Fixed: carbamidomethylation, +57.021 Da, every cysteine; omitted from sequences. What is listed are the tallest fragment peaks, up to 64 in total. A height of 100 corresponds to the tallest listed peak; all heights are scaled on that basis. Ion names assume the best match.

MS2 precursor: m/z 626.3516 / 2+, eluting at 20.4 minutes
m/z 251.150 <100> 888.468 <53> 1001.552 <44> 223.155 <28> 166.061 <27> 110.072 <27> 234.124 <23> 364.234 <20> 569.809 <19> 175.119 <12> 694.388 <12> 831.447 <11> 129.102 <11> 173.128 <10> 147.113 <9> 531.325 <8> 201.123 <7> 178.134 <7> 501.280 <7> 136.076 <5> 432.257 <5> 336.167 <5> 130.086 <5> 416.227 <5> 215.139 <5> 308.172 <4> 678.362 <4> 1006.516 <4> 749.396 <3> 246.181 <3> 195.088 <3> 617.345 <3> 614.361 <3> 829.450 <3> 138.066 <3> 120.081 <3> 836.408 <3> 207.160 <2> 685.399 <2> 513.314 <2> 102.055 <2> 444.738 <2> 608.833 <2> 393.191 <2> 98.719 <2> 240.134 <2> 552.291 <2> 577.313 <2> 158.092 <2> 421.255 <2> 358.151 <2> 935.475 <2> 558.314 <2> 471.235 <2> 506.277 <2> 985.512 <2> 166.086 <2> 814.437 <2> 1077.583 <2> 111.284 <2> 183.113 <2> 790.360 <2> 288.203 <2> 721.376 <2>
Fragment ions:
175.119,y1
288.203,y2
432.257,y4
531.325,y5
694.388,y6
831.447,y7
416.227,y7(2+)
888.468,y8
444.738,y8(2+)
1001.552,y9
501.280,y9(2+)
569.809,y10(2+)
251.150,b2
364.234,b3
421.255,b4
558.314,b5
721.376,b6
1077.583,b10
158.092,y1-17
513.314,y5-18
223.155,a2
617.345,p-18(2+)
195.088,int GH
308.172,int HIG
358.151,int GHY
471.235,int IGHY
110.072,immonium H
136.076,immonium Y
Peptide call: LHIGHYVGSLR
Certainty: high
Monoisotopic mass: 1250.6884 Da | Precursor mass error: +0.2 ppm | Cleavages seen: 9 of 10 | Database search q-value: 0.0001 | Protein's organism: Thermoclostridium stercorarium | Neutral mass: 1250.689 Da
Looks chimeric with: LSGNEATAIAM(ox)R, 2+, precursor 625.31. Ions: b2 201.123, y3 393.191, y4 506.277, y5 577.313, y6 678.362, y7 749.396

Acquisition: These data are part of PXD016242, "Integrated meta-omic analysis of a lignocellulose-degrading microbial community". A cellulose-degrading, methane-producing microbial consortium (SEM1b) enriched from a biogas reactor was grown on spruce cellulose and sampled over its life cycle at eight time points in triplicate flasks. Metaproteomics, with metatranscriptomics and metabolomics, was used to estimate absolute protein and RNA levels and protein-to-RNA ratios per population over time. Sample details: organism: SEM1b microbial consortium (Ruminiclostridium thermocellum, Coprothermobacter proteolyticus, Methanothermobacter thermautotrophicus and others); material: cells from culture; medium: spruce cellulose medium; time: 23 h. The proteins had been digested by trypsin. Acquired on Q Exactive with HCD.